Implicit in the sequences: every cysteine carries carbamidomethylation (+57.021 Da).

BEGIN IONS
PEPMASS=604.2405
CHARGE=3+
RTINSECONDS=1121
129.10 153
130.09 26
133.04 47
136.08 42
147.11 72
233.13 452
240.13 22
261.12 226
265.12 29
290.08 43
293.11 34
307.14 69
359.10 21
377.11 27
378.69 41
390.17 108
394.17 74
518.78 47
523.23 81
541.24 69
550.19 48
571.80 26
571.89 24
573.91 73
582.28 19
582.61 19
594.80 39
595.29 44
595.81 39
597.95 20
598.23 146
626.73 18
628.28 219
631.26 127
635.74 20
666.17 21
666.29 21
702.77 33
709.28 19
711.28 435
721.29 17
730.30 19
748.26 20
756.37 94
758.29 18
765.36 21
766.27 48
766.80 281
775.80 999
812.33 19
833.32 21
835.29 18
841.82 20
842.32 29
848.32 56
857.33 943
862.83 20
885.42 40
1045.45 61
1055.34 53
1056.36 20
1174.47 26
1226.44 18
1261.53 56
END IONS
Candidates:
1. PYECSECEKSFSCK, probability 0.99
Chemical formula: C74H111N19O28S3
Precursor mass error: -0.6 ppm
Share of listed intensity explained: 90%
Bond coverage: 13 of 13
Neutral mass: 1809.700 Da
Residues whose order the peaks leave open: none
Assignments: y1 at 147.11 | y2 at 307.14 | y3 at 394.17 | y4 at 541.24 | y5 at 628.28 | y6 at 756.37 | y6++ at 378.69 | y7 at 885.42 | y8 at 1045.45 | y8++ at 523.23 | y9 at 1174.47 | y10 at 1261.53 | y10++ at 631.26 | y11++ at 711.28 | y12++ at 775.80 | y13++ at 857.33 | y13+++ at 571.89 | b2 at 261.12 | b3 at 390.17 | b4 at 550.19 | b6 at 766.27 | b8 at 1055.34 | b10++ at 635.74 | b11++ at 709.28 | y1-H2O at 129.10 | y1-NH3 at 130.09 | y11-NH3++ at 702.77 | y12-H2O++ at 766.80 | y13-H2O++ at 848.32 | b6-H2O at 748.26 | b10-H2O++ at 626.73 | a2 at 233.13 | precursor-H2O+++ at 598.23 | internal YE-CO at 265.12 | internal EC at 290.08 | internal YE at 293.11 | internal ECS-H2O at 359.10 | internal ECS at 377.11 | imm C(cam) at 133.04 | imm Y at 136.08

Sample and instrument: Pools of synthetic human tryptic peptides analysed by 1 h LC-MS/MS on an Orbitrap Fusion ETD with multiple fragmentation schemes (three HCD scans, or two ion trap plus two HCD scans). The sample: run type: standard. The data were collected using HCD fragmentation. The peptides are synthetic standards.